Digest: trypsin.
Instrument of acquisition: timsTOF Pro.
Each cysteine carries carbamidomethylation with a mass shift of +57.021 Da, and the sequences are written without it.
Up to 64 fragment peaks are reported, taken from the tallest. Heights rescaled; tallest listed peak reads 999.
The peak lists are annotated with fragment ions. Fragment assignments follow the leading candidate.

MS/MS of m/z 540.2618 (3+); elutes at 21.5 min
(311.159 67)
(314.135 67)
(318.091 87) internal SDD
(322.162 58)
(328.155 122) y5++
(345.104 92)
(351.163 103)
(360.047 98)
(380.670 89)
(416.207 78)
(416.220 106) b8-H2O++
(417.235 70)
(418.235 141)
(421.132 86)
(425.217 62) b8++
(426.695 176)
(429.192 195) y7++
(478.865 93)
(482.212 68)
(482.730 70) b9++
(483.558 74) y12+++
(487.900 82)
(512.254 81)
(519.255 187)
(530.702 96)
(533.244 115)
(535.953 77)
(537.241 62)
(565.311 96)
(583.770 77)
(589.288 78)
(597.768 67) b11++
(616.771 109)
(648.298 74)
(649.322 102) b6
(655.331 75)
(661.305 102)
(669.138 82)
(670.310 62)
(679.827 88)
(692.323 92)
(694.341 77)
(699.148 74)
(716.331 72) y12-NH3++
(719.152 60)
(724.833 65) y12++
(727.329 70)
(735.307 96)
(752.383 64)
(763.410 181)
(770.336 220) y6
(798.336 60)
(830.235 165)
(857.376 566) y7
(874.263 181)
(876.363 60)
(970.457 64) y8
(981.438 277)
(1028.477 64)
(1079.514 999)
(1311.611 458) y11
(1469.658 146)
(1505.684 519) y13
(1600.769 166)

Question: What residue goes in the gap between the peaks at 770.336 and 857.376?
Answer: The gap comes to 87.040. The residue that fits is serine (S), residue mass 87.032.

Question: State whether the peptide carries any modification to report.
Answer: None.

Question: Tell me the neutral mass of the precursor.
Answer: The neutral mass is 1617.764 Da, from (m/z − 1.00728) × 3.

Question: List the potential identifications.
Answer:
- IGHHFGLSDDDIHR (99%)